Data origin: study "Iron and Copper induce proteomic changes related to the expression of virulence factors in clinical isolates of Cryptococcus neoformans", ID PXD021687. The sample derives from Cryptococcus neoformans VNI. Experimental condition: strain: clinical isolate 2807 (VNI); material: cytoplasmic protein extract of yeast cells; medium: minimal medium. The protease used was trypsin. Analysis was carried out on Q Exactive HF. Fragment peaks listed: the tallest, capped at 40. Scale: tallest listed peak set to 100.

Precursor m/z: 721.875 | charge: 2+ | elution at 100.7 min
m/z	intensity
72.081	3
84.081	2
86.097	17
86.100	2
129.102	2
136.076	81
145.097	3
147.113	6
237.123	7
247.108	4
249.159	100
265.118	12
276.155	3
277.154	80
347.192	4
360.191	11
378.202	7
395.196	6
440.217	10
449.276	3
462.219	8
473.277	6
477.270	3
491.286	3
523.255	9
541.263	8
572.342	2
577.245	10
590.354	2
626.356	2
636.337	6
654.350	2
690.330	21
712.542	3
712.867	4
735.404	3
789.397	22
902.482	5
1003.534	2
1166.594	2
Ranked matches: {"YLYTLVLDDAEK": "confident"}
Elemental formula: C67H103N13O22; Monoisotopic mass: 1441.7341 Da; Share of listed intensity explained: 94%; Bond coverage: 10 of 11; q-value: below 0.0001; Protein match: 60S ribosomal protein L38 (CNAG_05556, J9VXK4); Protein positions: 61-72; Order taken from the database: Y1-L2
Interpreted peaks:
72.081	3	Imm-V
84.081	2	Imm-K-NH3
86.097	17	Imm-L/I
86.100	2	n/a
129.102	2	y1-H2O
136.076	81	Imm-Y
145.097	3	n/a
147.113	6	y1
237.123	7	int YT-CO
247.108	4	int YT-H2O
249.159	100	a2
265.118	12	int YT
276.155	3	y2
277.154	80	b2
347.192	4	y3
360.191	11	int LYT-H2O
378.202	7	int LYT
395.196	6	n/a
440.217	10	b3
449.276	3	n/a
462.219	8	y4
473.277	6	n/a
477.270	3	int YTLV
491.286	3	int LYTL
523.255	9	b4-H2O
541.263	8	b4
572.342	2	n/a
577.245	10	y5
590.354	2	n/a
626.356	2	a5
636.337	6	b5-H2O
654.350	2	b5
690.330	21	y6
712.542	3	n/a
712.867	4	precursor-H2O^2+
735.404	3	b6-H2O
789.397	22	y7
902.482	5	y8
1003.534	2	y9
1166.594	2	y10